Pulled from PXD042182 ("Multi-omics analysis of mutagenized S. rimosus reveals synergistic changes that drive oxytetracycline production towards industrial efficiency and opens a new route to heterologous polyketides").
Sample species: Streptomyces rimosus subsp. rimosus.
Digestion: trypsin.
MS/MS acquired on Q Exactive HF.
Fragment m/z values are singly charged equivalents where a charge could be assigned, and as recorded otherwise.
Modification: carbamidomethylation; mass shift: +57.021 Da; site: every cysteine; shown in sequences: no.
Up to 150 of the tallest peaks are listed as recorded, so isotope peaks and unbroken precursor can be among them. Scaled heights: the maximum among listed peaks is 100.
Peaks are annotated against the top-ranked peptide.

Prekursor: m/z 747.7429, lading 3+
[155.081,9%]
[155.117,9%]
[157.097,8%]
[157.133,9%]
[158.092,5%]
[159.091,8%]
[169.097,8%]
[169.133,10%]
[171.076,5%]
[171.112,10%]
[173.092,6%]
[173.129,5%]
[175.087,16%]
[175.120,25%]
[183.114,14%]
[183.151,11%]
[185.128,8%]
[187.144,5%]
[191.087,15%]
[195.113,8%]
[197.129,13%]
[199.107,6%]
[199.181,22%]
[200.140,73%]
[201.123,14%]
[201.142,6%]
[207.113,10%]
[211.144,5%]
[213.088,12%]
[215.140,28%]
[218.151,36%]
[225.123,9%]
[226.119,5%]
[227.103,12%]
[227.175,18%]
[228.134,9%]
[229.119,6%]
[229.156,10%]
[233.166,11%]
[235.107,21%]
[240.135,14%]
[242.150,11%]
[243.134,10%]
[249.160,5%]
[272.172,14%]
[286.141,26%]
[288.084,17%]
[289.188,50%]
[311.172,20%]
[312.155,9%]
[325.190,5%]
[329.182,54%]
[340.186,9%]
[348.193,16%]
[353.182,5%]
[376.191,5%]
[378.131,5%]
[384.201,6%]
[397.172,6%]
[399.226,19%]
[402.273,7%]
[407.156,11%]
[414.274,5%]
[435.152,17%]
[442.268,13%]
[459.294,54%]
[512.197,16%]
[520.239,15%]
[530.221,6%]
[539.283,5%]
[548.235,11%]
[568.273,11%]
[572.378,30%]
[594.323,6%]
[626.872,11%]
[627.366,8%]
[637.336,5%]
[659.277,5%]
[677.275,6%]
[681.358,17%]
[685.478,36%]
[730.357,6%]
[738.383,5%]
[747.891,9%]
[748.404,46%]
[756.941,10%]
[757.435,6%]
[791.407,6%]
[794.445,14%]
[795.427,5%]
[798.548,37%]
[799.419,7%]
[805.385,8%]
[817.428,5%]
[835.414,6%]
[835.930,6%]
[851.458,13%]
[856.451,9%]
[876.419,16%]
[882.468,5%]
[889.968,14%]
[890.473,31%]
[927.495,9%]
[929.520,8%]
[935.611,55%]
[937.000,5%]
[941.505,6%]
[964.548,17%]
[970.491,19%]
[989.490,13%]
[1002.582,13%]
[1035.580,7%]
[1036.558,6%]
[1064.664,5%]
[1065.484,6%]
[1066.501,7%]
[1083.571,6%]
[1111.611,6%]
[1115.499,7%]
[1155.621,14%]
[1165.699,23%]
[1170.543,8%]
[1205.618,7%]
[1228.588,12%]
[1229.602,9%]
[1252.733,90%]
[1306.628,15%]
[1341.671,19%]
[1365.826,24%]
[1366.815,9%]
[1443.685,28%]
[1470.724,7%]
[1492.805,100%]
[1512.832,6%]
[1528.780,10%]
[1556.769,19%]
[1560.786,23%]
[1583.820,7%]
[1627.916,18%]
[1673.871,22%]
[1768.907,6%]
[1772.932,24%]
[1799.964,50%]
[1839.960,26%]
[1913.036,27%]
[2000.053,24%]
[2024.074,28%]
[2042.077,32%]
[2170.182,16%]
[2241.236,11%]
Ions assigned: int IA-CO (157.133), int LG (171.112), b2-NH3 (183.114), int IA (185.128), int LL-CO (199.181), b2 (200.140), y2-NH3 (201.123), b2 M+1 (201.142), int EL-CO (215.140), y2 (218.151), int EL-H2O (225.123), int LL (227.175), int GIA (242.150), int EL (243.134), int LGD (286.141), int GDD (288.084), y3 (289.188), b3-H2O (311.172), b3-NH3 (312.155), b3 (329.182), int FIS (348.193), int DFI (376.191), int DDF (378.131), y4 (402.273), a4 (414.274), int GDDF (435.152), b4 (442.268), y5 (459.294), y6 (572.378), y12(2+) (626.872), y14(2+) (756.941), y8 (798.548), b8 (876.419), y9 (935.611), b9 (989.490), y10 (1064.664), y11 (1165.699), y12 (1252.733), b12 (1306.628), y13 (1365.826), b13 (1443.685), b14 (1556.769), y15 (1627.916), y17 (1799.964), b17 (1839.960), y18 (1913.036), b19 (2024.074), y19 (2042.077), y20 (2170.182)
Call: AKELGDDFISTEHLLIGIAAK (0.99)
Modified residues: none; Molecular formula: C101H165N25O32; Theoretical neutral mass: 2240.2052 Da; Explained intensity: 50%; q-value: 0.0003; Taxon: Streptomyces rimosus; Observed mass: 2240.207 Da; Order not fixed by the main ion series: G5-D6, A20-K21